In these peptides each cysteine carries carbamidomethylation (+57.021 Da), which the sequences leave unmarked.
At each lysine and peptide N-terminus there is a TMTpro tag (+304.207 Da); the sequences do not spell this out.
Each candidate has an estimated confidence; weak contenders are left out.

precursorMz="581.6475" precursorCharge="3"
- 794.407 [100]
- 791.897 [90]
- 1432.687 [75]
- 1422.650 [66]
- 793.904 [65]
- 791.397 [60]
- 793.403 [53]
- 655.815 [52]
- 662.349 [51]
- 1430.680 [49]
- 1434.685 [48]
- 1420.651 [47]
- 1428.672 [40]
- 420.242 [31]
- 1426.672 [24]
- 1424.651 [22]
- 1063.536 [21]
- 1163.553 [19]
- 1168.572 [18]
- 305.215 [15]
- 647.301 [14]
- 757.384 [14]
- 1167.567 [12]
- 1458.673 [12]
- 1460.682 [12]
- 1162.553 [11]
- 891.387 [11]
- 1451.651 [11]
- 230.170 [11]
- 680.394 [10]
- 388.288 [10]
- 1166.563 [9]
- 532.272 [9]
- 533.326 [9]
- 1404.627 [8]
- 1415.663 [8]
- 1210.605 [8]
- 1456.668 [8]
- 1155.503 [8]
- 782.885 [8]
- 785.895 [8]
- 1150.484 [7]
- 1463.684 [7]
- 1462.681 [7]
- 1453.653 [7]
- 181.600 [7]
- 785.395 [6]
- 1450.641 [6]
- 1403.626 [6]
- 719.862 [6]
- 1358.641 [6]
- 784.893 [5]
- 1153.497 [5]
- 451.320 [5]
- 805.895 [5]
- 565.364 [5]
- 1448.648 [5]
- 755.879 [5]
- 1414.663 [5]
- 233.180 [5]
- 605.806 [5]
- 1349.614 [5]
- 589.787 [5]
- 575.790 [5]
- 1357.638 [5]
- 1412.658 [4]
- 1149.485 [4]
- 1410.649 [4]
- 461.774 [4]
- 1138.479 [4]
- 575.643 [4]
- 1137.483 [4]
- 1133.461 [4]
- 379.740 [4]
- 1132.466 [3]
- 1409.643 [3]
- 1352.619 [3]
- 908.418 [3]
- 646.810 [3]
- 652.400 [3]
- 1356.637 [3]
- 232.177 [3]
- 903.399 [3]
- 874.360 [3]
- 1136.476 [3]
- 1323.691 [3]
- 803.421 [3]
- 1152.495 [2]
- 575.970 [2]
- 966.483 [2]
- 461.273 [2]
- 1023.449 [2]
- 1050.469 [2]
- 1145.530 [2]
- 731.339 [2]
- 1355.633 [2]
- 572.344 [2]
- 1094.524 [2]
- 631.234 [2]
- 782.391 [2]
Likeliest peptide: DIFPYSENK + a sodium ion in place of a proton (+21.982 Da) (site open)
Est. probability: 0.40
Lower-ranked matches: n/a
Neutral mass: 1741.921 Da
Ions assigned: tag ion = 305.22, b1 = 420.24, y1 = 451.32, y6²⁺ = 532.27, b2 = 533.33, y2 = 565.36, parent-H2O³⁺ = 575.64, parent-NH3³⁺ = 575.97, y7²⁺ = 605.81, a3 = 652.40, y8²⁺ = 662.35, b3 = 680.39, y4 = 803.42, y5 = 966.48, y6 = 1063.54, y7 = 1210.61, y8 = 1323.69

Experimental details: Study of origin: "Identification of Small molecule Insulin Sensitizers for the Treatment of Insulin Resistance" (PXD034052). organism=Mus musculus. Recorded for this sample: multiplex: pooled TMTpro-16plex channels of mixed experimental conditions. Protein cleavage by trypsin. Precursors were fragmented using HCD; instrument: Orbitrap Eclipse.